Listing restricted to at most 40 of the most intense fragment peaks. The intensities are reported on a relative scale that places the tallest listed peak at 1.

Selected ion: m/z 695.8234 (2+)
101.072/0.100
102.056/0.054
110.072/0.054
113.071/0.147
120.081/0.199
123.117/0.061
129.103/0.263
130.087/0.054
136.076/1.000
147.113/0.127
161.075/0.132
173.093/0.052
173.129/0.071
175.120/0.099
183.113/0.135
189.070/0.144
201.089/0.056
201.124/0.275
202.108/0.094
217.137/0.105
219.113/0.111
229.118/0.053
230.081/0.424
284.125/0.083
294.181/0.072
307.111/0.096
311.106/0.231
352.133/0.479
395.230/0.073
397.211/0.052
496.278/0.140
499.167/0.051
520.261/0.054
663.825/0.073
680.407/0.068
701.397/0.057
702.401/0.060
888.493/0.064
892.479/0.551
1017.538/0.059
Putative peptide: GMYM[+15.9949]PDAITTFK, very strong, 99%
Chemical formula: C62H95N13O19S2; Calculated monoisotopic mass: 1389.6309 Da; Mass error: +1.0 ppm; Bond coverage: 7 of 11; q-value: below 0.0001; Protein's organism: Ectocarpus siliculosus; Precursor neutral mass: 1389.632 Da
Annotated peaks: 120.081 [F immonium], 129.103 [y1-H2O], 130.087 [y1-NH3], 136.076 [Y immonium], 147.113 [y1], 161.075 [a2], 189.070 [b2], 284.125 [int. PDA], 294.181 [y2], 311.106 [int. YM[+15.9949]], 352.133 [b3], 395.230 [y3], 397.211 [int. PDAI], 496.278 [y4], 499.167 [b4], 520.261 [y9²⁺], 663.825 [precursor-CH4SO²⁺], 892.479 [y8]

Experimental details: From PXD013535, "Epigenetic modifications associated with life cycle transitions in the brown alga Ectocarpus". organism=Ectocarpus siliculosus. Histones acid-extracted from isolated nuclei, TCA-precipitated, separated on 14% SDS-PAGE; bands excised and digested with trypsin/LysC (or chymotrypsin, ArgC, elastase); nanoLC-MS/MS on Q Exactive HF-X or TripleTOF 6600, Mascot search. Sample conditions: strain: Ec32; material: histones from isolated nuclei; extract: acid-extracted histones, SDS-PAGE gel band, protease digest. Peptides were generated by digestion with trypsin. Spectra from Q Exactive HF-X, fragmentation method HCD.